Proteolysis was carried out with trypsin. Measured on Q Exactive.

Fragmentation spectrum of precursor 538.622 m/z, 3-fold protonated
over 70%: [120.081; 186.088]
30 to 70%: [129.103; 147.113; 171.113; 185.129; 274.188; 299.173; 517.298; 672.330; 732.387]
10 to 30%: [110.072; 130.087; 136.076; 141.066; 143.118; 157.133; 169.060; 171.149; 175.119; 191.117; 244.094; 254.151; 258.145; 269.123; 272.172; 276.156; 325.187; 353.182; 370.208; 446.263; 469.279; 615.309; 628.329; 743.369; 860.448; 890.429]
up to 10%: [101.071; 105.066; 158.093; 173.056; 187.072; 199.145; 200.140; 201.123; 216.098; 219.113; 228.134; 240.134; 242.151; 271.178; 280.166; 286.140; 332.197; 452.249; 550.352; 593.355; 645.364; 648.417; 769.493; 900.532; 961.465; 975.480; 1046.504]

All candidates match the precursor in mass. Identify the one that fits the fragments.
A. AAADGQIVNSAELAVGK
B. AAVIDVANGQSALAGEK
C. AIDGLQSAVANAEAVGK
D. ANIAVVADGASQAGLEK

D fits best. Matched b and y ions by option: 1 for A, 5 for B, 2 for C and 13 for D.

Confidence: firm, 99%
Assigned peaks: 101.071 (Imm-Q), 129.103 (y1-H2O), 130.087 (y1-NH3), 147.113 (y1), 158.093 (a2), 169.060 (b2-NH3), 186.088 (b2), 216.098 (int. GAS), 242.151 (int. AGL), 244.094 (int. ADG), 258.145 (y2-H2O), 271.178 (a3), 276.156 (y2), 286.140 (int. VAD), 299.173 (b3), 353.182 (b4-NH3), 370.208 (b4), 446.263 (y4), 452.249 (b5-NH3), 469.279 (b5), 517.298 (y5), 628.329 (y6-NH3), 645.364 (y6), 732.387 (y7), 860.448 (y9), 975.480 (y10), 1046.504 (y11)